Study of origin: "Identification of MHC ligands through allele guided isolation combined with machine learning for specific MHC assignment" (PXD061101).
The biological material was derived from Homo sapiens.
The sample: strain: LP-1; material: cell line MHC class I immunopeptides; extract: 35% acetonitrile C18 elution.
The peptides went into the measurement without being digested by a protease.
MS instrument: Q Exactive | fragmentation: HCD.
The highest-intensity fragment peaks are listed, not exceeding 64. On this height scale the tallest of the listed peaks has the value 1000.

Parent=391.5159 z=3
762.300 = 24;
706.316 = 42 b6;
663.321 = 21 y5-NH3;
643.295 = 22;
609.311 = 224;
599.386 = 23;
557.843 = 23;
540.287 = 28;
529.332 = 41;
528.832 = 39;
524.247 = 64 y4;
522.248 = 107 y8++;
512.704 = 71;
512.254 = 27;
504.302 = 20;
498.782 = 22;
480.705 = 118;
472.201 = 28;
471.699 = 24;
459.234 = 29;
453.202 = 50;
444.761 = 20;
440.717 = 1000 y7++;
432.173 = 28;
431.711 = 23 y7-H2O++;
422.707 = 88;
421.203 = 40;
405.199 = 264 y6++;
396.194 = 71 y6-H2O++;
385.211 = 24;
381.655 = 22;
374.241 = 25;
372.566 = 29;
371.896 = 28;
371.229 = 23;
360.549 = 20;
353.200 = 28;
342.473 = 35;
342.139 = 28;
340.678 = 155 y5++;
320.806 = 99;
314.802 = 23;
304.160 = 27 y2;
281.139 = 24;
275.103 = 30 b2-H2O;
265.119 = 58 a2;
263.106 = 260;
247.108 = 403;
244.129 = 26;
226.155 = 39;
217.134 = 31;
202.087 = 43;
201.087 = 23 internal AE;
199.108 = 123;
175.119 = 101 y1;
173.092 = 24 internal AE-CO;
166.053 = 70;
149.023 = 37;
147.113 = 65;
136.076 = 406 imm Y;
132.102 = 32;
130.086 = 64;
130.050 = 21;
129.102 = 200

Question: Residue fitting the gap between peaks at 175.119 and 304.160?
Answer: Measured gap 129.041 versus residue mass 129.043: a match to glutamate (E).

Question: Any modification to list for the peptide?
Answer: Modifications to report: none.

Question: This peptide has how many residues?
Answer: A total of 9 residues.

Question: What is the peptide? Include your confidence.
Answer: EYAERGYER (confidence 99%)

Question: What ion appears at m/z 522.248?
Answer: m/z 522.248: y8++, the last 8 residues (YAERGYER), charge 2+.